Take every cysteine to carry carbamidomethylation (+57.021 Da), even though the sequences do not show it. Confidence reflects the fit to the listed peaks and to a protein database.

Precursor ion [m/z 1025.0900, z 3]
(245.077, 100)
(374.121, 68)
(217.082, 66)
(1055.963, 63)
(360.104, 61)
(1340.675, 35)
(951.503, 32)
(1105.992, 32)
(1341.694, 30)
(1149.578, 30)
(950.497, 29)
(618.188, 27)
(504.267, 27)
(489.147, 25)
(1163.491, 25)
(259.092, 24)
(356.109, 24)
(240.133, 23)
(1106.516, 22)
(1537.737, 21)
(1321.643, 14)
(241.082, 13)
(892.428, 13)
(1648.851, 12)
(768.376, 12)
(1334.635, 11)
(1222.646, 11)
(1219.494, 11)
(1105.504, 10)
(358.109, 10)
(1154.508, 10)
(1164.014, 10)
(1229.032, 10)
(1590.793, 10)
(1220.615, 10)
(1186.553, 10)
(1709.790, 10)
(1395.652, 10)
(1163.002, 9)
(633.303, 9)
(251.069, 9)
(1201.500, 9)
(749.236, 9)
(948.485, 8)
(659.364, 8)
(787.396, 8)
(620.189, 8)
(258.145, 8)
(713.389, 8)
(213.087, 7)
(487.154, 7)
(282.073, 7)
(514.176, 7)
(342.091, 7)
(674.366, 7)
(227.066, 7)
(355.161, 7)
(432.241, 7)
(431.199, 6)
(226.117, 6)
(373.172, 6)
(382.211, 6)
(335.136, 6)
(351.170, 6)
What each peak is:
504.267,y4
633.303,y5 +E
892.428,y8 +STA
1149.578,y10 +KE
1220.615,y11 +A
1321.643,y12 +T
1055.963,y19++
1105.504,y20++ +V
1163.002,y21++ +D
245.077,b2 +DE
360.104,b3 +D
489.147,b4 +E
618.188,b5 +E
749.236,b6 +M
787.396,y7-H2O
1154.508,y21-NH3++
227.066,b2-H2O
342.091,b3-H2O
217.082,a2
240.133,int(KE-H2O)
241.082,int(EE-H2O)
258.145,int(KE)
259.092,int(EE)
355.161,int(EKD-H2O)
356.109,int(EDE-H2O)
373.172,int(EKD)
374.121,int(EDE)
Peptide call: DEDEEMDVGTDEEEETAKESTAEKDEL (confidence 0.99)
Modifications: none
Formula: C121H189N29O62S
Theoretical neutral mass: 3072.2249 Da
Cleavages seen: 13 of 26

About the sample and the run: Taxonomy: Homo sapiens. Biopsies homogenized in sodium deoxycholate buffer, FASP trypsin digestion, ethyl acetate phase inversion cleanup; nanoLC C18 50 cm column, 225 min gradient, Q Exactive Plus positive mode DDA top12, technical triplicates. The sample: material: colon mucosa biopsy (sigmoid); clinical group: ulcerative colitis (non-inflamed tissue); method: nanoLC C18, Q Exactive Plus, positive DDA, label-free. Spectra were acquired by HCD fragmentation.